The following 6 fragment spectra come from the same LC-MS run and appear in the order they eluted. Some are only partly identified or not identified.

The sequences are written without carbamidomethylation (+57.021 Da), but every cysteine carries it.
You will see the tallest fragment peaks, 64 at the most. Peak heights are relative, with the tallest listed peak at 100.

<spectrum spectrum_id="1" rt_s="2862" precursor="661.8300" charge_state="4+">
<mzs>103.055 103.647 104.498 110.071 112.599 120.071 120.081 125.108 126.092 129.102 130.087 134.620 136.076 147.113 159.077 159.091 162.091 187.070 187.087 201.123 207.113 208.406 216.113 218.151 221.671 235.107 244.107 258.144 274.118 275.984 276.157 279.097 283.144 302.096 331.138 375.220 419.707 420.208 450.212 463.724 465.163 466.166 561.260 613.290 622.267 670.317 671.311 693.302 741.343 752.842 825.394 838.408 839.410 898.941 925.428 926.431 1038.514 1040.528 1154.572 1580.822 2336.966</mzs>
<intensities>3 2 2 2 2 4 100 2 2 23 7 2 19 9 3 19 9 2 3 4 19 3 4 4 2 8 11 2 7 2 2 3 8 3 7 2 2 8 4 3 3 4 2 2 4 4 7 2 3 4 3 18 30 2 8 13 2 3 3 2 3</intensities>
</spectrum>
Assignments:
mz,ion
110.071,Imm-H
120.081,Imm-F
129.102,y_1-H2O
130.087,y_1-NH3
147.113,y_1
159.077,int. AS
159.091,Imm-W
187.070,int. AD
207.113,a_2
235.107,b_2
258.144,y_2-H2O
276.157,y_2
375.220,y_3
419.707,y_8-H2O++
420.208,y_8-H2O++ isotope
671.311,y_12++
838.408,y_8-H2O
839.410,y_8-H2O isotope
898.941,y_15++
Assignment: SFDNIRNWIRNIEEHASADVEK as its M+1 isotope
ID confidence: likely, 70%
Could also be: SFDN(deam)IRNWIRNIEEHASADVEK, long shot, 15%
Either deamidation, or the instrument picked a heavier isotope.

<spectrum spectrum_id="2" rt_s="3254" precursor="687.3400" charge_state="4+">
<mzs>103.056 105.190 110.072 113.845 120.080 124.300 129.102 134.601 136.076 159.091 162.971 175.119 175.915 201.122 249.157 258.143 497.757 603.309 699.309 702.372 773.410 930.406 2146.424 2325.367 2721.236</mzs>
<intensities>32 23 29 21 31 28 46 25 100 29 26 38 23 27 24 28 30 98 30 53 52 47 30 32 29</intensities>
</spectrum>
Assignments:
mz,ion
110.072,Imm-H
120.080,Imm-F
175.119,y_1
201.122,int. VT
258.143,b_3
497.757,b_10++
603.309,y_5
702.372,y_6
773.410,y_7
930.406,b_17++
Assignment: TGVVTDGVKHSMNPFCEIAVEEAVR as its M+1 isotope
ID confidence: very likely, 85%
Share of listed intensity explained: 46%
Bond coverage: 7 of 24

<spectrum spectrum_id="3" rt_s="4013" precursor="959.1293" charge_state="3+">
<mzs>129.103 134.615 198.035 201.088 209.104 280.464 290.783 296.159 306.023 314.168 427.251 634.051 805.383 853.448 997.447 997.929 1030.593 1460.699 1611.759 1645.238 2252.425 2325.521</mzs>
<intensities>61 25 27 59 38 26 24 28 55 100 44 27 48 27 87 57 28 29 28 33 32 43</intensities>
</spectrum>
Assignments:
mz,ion
201.088,b_2
296.159,b_3-H2O
314.168,b_3
427.251,b_4
805.383,y_6
997.447,y_16++
Assignment: (+26)-SSILLDVKPWDDETDMAKLEECVR
ID confidence: long shot, 35%

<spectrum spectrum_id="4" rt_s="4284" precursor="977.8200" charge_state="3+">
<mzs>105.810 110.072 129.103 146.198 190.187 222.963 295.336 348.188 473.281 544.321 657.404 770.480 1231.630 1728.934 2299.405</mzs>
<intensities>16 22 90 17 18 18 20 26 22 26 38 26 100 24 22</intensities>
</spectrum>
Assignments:
mz,ion
110.072,Imm-H
129.103,b_2++
Assignment: KKTVAGIIVEPIQSEGGDN(deam)HASDDFFR
ID confidence: long shot, 25%
Could also be: LLTLEQPQGDSMMTCEQAQLLANLAR, long shot, 20%; KKTVAGIIVEPIQSEGGDNHASDDFFR as its M+1 isotope, long shot, 10%; KKTVAGIIVEPIQ(deam)SEGGDNHASDDFFR, long shot, 5%

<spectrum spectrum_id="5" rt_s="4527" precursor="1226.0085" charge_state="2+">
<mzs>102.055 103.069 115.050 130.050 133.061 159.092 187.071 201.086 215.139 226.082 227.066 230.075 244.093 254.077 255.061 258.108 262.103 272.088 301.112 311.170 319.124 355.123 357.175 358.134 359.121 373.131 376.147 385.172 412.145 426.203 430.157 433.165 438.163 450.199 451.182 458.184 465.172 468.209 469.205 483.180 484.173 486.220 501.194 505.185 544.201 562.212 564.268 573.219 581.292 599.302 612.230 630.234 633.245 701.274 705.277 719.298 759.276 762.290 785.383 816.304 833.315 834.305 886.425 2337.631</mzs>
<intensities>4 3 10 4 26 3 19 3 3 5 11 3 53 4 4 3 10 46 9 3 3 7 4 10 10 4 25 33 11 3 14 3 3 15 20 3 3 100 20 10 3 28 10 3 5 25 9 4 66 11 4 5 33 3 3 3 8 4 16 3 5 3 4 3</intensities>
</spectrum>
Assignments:
mz,ion
102.055,Imm-E
115.050,y_1-H2O
130.050,a_1
133.061,y_1
159.092,Imm-W
187.071,int. GE
201.086,int. EA
215.139,int. LT
244.093,a_2
254.077,b_2-H2O
255.061,b_2-NH3
258.108,int. EAG
262.103,y_2
272.088,b_2
301.112,y_3-H2O
319.124,y_3
357.175,a_3
358.134,y_4-H2O
359.121,y_4-NH3
376.147,y_4
385.172,b_3
430.157,int. QGDE
468.209,b_4-H2O
486.220,b_4
505.185,y_5
544.201,y_6-H2O
562.212,y_6
581.292,b_5-H2O
599.302,b_5
633.245,y_7
762.290,y_8
785.383,b_6
816.304,y_9-NH3
886.425,b_7
Assignment: (ac)-DNLTLWTSDTQGDEAEAGEGGEN
ID confidence: very likely, 90%
Share of listed intensity explained: 76%
Bond coverage: 14 of 22

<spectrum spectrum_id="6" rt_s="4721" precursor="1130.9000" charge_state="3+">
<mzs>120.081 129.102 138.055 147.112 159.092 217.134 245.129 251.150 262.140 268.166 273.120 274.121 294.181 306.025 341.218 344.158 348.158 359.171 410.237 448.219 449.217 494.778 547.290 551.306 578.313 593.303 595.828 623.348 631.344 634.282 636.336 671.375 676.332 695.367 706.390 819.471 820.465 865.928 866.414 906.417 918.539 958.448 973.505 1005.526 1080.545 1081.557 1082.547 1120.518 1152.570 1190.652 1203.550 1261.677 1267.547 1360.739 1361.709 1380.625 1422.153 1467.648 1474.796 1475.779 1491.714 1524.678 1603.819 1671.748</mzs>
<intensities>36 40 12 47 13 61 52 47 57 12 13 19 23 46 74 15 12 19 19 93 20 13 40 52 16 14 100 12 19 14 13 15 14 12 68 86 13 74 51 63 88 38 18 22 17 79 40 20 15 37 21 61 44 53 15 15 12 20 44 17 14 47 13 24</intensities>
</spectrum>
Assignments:
mz,ion
120.081,Imm-F
129.102,y_1-H2O
147.112,y_1
159.092,Imm-W
217.134,int. PF-CO
245.129,int. PF
251.150,b_2
262.140,y_2
273.120,int. SNA
344.158,int. SNAA
348.158,int. SIM(ox)
359.171,int. NPF
410.237,b_8++
448.219,y_3
449.217,int. PFFG
547.290,y_4
551.306,b_11-H2O++
593.303,b_6
595.828,b_12++
631.344,b_13++
634.282,y_10++
676.332,y_5
706.390,b_7
819.471,b_8
906.417,y_7
918.539,b_9
958.448,y_16++
1005.526,b_20++
1120.518,y_9
1190.652,b_12
1203.550,y_10-CH4SO
1261.677,b_13
1267.547,y_10
1360.739,b_14
1380.625,y_11
1467.648,y_12
1474.796,b_15
1524.678,y_13
1671.748,y_14
Assignment: LHGGIDILVSNAAVNPFFGSIM(ox)DVTEEVWDK as its M+1 isotope
ID confidence: likely, 75%
Could also be: LHGGIDILVSNAAVNPFFGSLM(ox)DVTEEVWDK as its M+1 isotope, long shot, 25%
These differ only by I and L, which have the same mass.

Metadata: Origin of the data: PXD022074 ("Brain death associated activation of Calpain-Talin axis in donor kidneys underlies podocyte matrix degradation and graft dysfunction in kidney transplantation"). Organism(s): Homo sapiens. Conditions of this sample: run type: fraction series; material: kidney cortex biopsy, pooled; fraction: gel slice 18. Proteins were digested with trypsin. The mass spectrometer was Q Exactive HF.